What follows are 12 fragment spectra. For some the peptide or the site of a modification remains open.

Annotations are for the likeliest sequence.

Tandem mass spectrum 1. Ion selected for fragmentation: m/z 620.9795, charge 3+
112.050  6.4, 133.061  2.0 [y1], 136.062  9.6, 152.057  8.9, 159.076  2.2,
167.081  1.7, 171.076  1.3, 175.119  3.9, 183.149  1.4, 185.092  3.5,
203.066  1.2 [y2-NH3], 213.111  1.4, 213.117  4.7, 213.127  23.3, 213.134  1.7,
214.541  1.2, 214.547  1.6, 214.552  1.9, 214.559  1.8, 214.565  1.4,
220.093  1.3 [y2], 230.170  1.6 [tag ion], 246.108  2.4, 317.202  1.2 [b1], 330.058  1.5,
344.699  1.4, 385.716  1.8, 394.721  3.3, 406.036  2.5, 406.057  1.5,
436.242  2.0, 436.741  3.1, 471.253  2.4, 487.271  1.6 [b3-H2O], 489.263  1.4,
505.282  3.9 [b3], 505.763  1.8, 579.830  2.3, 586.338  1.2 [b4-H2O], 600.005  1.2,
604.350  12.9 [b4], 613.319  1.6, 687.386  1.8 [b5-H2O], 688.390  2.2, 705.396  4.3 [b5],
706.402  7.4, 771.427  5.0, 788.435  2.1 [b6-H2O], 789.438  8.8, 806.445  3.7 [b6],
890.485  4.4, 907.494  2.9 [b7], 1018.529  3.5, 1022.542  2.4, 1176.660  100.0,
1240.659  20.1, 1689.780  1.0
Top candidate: (+229.16)-STSVTTTSSASVTTTSN
Posterior probability: 0.90
Modifications: a TMT 6/10/11-plex tag on the N-terminus
Matched intensity: 14%
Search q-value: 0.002
Protein's organism: Homo sapiens
Cleavage: one end was not made by the enzyme

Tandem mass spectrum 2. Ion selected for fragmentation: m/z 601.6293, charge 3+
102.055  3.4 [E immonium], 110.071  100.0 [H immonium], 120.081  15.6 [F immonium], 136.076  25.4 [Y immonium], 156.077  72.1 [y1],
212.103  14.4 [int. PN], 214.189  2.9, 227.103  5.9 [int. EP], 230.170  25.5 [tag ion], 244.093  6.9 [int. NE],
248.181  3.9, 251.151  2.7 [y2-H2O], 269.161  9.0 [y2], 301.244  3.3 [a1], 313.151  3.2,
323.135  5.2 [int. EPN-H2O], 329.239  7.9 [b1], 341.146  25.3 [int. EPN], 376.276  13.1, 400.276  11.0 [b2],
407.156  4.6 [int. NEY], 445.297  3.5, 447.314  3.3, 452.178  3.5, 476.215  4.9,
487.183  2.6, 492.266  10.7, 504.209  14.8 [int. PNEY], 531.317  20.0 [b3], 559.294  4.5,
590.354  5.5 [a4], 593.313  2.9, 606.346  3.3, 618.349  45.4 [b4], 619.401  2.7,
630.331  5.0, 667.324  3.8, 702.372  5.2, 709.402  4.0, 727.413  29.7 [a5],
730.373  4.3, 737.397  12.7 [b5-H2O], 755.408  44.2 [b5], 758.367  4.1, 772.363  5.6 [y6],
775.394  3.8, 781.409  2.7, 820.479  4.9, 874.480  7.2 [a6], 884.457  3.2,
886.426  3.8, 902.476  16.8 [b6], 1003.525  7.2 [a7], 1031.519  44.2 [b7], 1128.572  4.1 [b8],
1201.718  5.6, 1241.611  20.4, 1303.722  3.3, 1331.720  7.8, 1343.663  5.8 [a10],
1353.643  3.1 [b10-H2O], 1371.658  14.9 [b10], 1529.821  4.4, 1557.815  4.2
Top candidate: (+229.16)-VAMSHFEPNEYIH
Posterior probability: 0.99
Modifications: a TMT 6/10/11-plex tag on the N-terminus
Matched intensity: 80%
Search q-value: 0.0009
Protein's organism: Homo sapiens
Cleavage: one end was not made by the enzyme

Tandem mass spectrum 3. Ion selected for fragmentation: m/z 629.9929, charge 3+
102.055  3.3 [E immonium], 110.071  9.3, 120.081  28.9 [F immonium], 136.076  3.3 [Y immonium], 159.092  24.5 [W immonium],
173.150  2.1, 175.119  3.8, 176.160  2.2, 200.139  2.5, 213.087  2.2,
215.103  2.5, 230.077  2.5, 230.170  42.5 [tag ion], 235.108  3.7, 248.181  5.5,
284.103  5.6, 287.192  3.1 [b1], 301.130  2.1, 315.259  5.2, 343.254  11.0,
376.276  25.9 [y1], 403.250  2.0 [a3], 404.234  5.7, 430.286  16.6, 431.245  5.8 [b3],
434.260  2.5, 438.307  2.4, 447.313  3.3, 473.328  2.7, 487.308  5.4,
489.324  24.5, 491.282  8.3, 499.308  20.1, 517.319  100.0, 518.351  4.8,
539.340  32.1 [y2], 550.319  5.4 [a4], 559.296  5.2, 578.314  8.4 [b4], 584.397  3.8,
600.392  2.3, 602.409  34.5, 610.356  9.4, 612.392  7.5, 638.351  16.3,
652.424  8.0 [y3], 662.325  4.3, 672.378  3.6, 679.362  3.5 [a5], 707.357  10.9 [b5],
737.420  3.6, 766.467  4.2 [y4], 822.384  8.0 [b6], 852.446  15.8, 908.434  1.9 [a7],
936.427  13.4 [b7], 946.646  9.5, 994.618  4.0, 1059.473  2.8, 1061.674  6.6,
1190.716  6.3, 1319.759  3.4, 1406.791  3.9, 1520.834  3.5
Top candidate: (+229.16)-GGSFEN(+0.98)NWNIYK(+229.16)
Posterior probability: 0.95
Modifications: a TMT 6/10/11-plex tag on the N-terminus, deamidation on N6 and a TMT 6/10/11-plex tag on K12
Matched intensity: 37%
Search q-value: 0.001
Protein's organism: Homo sapiens

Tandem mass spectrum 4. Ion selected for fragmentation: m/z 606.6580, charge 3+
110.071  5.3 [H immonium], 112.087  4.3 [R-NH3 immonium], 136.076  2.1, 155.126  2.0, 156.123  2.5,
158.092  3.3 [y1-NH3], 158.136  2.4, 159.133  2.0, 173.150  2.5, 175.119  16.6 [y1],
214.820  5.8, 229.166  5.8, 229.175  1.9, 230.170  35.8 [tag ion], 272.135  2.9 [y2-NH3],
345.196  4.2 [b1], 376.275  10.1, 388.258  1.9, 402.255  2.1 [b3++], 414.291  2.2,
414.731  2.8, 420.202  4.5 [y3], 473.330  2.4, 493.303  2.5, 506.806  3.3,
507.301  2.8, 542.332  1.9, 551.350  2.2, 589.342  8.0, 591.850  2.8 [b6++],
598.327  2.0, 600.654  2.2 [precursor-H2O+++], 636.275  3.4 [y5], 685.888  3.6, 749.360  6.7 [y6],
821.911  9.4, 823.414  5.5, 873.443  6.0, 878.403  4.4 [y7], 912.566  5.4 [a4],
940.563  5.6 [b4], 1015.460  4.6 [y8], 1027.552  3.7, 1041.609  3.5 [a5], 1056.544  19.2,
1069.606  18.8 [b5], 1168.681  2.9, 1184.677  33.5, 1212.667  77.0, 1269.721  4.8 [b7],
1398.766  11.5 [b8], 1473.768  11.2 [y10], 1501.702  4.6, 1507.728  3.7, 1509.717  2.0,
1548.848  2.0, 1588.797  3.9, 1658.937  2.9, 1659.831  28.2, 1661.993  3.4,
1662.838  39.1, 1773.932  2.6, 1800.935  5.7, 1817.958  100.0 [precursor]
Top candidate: (+229.16)-N(+0.98)TK(+229.16)HEISEMNR
Posterior probability: 0.99
Modifications: a TMT 6/10/11-plex tag on the N-terminus, deamidation on N1 and a TMT 6/10/11-plex tag on K3
Matched intensity: 45%
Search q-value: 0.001
Protein's organism: Homo sapiens

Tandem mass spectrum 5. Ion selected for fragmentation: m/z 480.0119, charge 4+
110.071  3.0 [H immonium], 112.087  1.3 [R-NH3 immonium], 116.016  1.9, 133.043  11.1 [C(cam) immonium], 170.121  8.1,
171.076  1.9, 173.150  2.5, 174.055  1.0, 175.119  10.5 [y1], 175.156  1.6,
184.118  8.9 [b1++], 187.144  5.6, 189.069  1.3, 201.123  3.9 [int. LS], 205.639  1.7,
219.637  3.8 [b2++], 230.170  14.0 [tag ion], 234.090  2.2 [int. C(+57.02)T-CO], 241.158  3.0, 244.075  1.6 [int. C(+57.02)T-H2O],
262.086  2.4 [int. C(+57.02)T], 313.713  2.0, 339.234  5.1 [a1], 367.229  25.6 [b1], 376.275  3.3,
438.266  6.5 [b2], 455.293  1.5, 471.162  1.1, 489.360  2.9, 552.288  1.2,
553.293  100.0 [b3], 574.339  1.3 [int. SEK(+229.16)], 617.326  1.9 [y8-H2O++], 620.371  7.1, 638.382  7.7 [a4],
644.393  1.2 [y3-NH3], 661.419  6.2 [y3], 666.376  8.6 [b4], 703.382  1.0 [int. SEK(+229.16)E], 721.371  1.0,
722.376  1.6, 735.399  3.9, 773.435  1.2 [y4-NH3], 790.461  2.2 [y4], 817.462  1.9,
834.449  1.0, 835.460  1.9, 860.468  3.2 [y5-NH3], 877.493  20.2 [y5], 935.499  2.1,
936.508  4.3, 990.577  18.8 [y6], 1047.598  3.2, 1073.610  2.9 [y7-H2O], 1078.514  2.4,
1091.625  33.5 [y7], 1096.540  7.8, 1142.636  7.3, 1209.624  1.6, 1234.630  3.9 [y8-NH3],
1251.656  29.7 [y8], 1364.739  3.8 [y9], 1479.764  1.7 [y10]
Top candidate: (+229.16)-HADIC(+57.02)TLSEK(+229.16)ER
Posterior probability: 0.99
Modifications: a TMT 6/10/11-plex tag on the N-terminus, carbamidomethylation on C5 and a TMT 6/10/11-plex tag on K10
Matched intensity: 80%
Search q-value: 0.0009
Protein's organism: Homo sapiens
Cleavage: one end was not made by the enzyme

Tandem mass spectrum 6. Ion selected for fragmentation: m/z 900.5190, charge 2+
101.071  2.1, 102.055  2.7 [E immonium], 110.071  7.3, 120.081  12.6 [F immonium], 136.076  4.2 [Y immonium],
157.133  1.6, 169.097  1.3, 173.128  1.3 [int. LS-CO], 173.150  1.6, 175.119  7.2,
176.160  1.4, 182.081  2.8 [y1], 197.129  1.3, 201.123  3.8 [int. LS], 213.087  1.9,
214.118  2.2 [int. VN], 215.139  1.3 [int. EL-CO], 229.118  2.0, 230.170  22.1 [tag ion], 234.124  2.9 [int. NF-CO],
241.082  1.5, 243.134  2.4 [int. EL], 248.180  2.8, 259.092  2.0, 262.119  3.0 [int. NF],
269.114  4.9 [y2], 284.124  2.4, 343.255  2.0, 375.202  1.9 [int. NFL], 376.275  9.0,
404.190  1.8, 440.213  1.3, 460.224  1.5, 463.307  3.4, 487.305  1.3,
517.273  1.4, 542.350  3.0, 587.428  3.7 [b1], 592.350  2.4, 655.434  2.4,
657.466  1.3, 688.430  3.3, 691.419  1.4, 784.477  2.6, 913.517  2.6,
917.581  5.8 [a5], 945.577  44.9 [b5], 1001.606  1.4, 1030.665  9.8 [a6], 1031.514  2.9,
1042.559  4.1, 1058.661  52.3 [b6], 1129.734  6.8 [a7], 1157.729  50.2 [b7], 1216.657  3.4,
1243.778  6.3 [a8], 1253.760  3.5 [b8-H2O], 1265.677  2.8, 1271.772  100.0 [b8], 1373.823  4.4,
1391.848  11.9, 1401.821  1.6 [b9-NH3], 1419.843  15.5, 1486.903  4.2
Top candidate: (+229.16)-K(+229.16)AGTELVNFLSY
Posterior probability: 0.99
Modifications: a TMT 6/10/11-plex tag on the N-terminus and a TMT 6/10/11-plex tag on K1
Matched intensity: 73%
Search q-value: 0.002
Protein's organism: Homo sapiens
Cleavage: one end was not made by the enzyme

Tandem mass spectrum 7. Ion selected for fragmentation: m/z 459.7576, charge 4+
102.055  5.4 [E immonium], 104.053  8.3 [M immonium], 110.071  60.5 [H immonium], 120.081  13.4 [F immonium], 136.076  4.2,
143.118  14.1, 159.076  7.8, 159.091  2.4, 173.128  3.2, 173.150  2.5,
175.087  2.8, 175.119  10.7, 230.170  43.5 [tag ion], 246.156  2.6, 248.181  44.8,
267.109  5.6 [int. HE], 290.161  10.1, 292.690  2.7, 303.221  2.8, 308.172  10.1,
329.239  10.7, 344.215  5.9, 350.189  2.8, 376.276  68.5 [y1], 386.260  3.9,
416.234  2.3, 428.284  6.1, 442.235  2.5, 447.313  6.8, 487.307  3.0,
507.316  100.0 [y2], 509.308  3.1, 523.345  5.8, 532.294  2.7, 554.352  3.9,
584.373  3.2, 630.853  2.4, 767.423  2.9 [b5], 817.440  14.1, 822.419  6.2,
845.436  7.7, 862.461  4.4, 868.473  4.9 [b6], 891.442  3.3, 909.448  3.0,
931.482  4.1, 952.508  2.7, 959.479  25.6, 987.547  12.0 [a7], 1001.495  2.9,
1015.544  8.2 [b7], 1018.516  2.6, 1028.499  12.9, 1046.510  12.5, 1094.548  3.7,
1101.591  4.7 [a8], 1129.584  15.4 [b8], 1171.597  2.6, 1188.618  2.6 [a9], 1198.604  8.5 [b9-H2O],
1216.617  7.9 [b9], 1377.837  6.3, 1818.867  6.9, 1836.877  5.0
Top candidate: (+229.16)-GIHETTFNSIMK(+229.16)
Posterior probability: 0.99
Modifications: a TMT 6/10/11-plex tag on the N-terminus and a TMT 6/10/11-plex tag on K12
Matched intensity: 54%
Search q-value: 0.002
Cleavage: one end was not made by the enzyme

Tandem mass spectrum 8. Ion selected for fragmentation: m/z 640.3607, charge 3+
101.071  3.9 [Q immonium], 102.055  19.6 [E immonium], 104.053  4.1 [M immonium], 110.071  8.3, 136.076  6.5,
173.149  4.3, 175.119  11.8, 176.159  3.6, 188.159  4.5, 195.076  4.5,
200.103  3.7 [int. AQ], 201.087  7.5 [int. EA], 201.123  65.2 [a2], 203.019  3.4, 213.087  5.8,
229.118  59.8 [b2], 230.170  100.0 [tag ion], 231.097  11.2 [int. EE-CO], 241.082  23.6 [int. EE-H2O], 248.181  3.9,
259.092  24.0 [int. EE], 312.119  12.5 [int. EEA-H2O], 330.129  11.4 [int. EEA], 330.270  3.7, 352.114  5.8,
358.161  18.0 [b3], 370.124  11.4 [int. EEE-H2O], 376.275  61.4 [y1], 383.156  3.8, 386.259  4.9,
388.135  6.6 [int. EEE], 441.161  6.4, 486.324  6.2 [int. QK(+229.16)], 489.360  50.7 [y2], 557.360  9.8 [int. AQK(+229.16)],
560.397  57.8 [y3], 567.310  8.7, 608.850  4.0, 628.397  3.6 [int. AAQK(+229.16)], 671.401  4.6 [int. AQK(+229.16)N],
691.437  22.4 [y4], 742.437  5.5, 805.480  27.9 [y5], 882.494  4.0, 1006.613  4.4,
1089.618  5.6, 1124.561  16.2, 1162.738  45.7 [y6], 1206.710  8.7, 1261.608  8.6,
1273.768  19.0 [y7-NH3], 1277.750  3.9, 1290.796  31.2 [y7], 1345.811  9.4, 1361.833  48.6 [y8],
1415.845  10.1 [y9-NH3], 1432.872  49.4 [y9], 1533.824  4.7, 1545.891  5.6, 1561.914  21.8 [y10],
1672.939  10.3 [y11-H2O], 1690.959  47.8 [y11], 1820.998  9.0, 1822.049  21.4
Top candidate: VEEEAAQK(+229.16)NMALK(+229.16)
Posterior probability: 0.99
Modifications: a TMT 6/10/11-plex tag on K8 and a TMT 6/10/11-plex tag on K13
Matched intensity: 82%
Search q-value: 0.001
Protein's organism: Homo sapiens

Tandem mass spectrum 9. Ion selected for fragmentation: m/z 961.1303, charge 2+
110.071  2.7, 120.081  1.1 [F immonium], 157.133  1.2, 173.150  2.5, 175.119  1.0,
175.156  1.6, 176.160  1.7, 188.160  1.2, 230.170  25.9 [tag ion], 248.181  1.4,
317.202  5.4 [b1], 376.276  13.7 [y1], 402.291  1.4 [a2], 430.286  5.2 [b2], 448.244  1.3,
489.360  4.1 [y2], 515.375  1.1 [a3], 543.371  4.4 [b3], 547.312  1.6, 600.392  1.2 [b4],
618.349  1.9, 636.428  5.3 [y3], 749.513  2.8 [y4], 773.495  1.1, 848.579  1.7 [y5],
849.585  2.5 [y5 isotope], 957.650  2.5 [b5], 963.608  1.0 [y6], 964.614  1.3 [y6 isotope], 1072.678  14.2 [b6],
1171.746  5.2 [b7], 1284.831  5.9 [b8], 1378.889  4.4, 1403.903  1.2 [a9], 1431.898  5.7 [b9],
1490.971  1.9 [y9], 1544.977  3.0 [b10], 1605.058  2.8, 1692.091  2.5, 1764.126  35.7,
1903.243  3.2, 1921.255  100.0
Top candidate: (+229.16)-SLLGK(+229.16)DVLFLK(+229.16) via the M+1 peak
Posterior probability: 0.99
Modifications: a TMT 6/10/11-plex tag on the N-terminus, a TMT 6/10/11-plex tag on K5 and a TMT 6/10/11-plex tag on K11
Matched intensity: 41%
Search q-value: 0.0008

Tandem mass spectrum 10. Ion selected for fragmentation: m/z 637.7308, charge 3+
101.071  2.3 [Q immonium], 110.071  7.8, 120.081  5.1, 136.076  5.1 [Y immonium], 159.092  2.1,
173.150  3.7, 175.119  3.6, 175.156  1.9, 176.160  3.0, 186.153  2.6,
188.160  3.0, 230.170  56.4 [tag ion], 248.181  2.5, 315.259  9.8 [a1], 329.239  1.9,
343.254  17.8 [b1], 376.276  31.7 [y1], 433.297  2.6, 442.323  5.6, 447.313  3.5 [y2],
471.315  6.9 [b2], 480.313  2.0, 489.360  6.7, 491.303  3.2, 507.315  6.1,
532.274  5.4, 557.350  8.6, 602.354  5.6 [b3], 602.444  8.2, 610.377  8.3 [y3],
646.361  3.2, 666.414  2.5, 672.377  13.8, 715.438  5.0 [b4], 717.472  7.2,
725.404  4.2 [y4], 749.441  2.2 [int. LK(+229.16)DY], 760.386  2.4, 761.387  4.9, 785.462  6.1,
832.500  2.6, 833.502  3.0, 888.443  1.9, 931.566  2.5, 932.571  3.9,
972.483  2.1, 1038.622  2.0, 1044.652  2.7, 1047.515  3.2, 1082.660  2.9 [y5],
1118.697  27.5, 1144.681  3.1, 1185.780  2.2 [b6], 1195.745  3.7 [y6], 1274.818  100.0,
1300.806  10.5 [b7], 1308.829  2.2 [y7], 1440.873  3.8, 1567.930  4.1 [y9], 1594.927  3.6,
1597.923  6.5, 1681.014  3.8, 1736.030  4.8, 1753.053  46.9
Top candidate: (+229.16)-LQMILK(+229.16)DYAK(+229.16) via the M+1 peak
Posterior probability: 0.99
Modifications: a TMT 6/10/11-plex tag on the N-terminus, a TMT 6/10/11-plex tag on K6 and a TMT 6/10/11-plex tag on K10
Matched intensity: 35%
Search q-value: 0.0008
Protein's organism: Homo sapiens

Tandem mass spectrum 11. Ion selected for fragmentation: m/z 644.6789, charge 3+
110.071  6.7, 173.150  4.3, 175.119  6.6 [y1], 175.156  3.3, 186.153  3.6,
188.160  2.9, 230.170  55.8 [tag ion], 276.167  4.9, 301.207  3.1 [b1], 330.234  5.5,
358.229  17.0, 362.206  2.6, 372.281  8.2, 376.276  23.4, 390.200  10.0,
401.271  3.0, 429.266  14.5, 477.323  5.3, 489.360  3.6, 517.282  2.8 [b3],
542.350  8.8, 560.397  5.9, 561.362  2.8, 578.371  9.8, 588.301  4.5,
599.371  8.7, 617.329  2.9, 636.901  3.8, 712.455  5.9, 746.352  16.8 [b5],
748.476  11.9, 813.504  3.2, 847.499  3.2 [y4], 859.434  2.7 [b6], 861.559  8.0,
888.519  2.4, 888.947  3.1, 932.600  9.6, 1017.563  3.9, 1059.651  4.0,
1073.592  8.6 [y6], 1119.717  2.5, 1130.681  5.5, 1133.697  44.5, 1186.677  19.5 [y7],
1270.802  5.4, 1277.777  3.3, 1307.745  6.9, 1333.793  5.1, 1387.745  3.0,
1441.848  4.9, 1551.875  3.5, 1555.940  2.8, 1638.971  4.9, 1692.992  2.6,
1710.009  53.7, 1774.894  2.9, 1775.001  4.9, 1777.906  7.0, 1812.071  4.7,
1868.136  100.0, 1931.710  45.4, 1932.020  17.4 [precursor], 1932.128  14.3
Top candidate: (+229.16)-ASENDLPEWK(+229.16)ER
Posterior probability: 0.80

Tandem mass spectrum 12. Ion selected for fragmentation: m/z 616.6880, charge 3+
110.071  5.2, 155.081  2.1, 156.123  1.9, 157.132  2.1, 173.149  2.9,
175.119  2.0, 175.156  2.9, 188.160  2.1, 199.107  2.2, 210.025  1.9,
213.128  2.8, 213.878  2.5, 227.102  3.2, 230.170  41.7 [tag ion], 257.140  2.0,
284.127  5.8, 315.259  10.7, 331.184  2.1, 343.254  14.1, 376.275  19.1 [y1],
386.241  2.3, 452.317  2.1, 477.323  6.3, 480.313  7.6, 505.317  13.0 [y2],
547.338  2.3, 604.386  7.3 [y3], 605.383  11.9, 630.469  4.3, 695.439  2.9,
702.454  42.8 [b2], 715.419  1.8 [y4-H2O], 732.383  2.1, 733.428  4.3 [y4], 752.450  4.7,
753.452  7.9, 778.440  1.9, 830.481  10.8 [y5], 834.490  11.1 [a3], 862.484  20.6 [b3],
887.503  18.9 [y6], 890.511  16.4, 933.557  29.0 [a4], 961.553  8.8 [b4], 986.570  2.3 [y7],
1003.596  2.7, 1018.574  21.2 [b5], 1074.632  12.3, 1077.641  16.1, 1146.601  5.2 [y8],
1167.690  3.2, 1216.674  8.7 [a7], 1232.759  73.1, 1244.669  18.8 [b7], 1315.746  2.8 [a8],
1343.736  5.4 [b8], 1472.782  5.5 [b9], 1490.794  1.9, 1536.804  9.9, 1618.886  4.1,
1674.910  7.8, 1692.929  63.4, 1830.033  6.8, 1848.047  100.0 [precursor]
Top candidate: (+229.16)-K(+229.16)DC(+57.02)VGPEVEK(+229.16)
Posterior probability: 0.99
Modifications: a TMT 6/10/11-plex tag on the N-terminus, a TMT 6/10/11-plex tag on K1, carbamidomethylation on C3 and a TMT 6/10/11-plex tag on K10
Matched intensity: 54%
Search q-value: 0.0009
Protein's organism: Homo sapiens
Cleavage: one end was not made by the enzyme

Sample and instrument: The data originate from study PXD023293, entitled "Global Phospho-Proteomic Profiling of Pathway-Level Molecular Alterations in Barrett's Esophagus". The sample was taken from Homo sapiens. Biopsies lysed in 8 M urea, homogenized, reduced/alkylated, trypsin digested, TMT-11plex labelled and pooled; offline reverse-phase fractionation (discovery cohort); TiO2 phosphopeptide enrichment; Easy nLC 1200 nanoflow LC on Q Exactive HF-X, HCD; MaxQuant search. The protease used was trypsin. Instrument used: Q Exactive HF-X. The peak lists were processed by MaxQuant, which moves fragments of known charge to their 1+ m/z.